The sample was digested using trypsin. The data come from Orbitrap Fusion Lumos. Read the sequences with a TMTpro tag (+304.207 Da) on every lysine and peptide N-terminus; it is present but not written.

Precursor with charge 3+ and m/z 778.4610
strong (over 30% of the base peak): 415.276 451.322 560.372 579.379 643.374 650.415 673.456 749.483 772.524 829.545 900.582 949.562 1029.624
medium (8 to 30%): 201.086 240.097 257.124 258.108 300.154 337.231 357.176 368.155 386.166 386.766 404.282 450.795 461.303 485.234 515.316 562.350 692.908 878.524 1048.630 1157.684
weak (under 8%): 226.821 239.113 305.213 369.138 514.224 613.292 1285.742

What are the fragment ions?
* 673.456 = b4
* 650.415 = y3
* 772.524 = b5
* 451.322 = y1
* 560.372 = b3
* 900.582 = b7
* 579.379 = y2
* 1029.624 = b8
* 949.562 = y6
* 829.545 = b6
* 749.483 = y4
* 878.524 = y5
* 240.097 = int. EQ-H2O
* 258.108 = int. EQ
* 1157.684 = b9
* 257.124 = int. QQ
* 386.166 = int. EQQ
* 562.350 = y2-NH3
* 404.282 = b1
* 201.086 = int. AE
* 1048.630 = y7
* 485.234 = int. EQQV
* 368.155 = int. EQQ-H2O
* 461.303 = b2
* 300.154 = int. VAE
* 357.176 = int. VGAE
* 1285.742 = b10
* 305.213 = intact tag

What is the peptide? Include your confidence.
VGVIVGAEQQVAEVAQK - confident